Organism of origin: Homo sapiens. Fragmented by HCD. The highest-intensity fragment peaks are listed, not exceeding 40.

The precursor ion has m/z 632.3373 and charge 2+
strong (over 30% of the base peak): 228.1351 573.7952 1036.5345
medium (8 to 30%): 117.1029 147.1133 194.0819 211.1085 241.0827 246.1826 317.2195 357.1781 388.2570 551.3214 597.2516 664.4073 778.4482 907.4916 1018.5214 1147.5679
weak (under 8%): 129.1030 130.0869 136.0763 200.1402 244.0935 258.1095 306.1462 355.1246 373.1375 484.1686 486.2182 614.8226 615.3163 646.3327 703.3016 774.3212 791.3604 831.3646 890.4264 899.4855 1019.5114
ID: VQEENLYAAVK [high]
Mods: none; Calculated monoisotopic mass: 1262.6507 Da; Share of listed intensity explained: 82%; Bonds covered: 9 of 10; Source protein: Leukocyte immunoglobulin-like receptor subfamily B member 3 (LILRB3, O75022); Position in protein: 508-518; Protein's organism: Homo sapiens
Interpreted peaks: [(129.1030, "y1-H2O"), (130.0869, "y1-NH3"), (136.0763, "imm. Y"), (147.1133, "y1"), (200.1402, "a2"), (211.1085, "b2-NH3"), (228.1351, "b2"), (244.0935, "int. EN"), (246.1826, "y2"), (258.1095, "int. QE"), (306.1462, "int. YAA"), (317.2195, "y3"), (355.1246, "int. EEN-H2O"), (357.1781, "b3"), (373.1375, "int. EEN"), (388.2570, "y4"), (486.2182, "b4"), (551.3214, "y5"), (573.7952, "y10-H2O(2+)"), (664.4073, "y6"), (778.4482, "y7"), (907.4916, "y8"), (1018.5214, "y9-H2O"), (1019.5114, "y9-NH3"), (1036.5345, "y9"), (1147.5679, "y10-NH3")]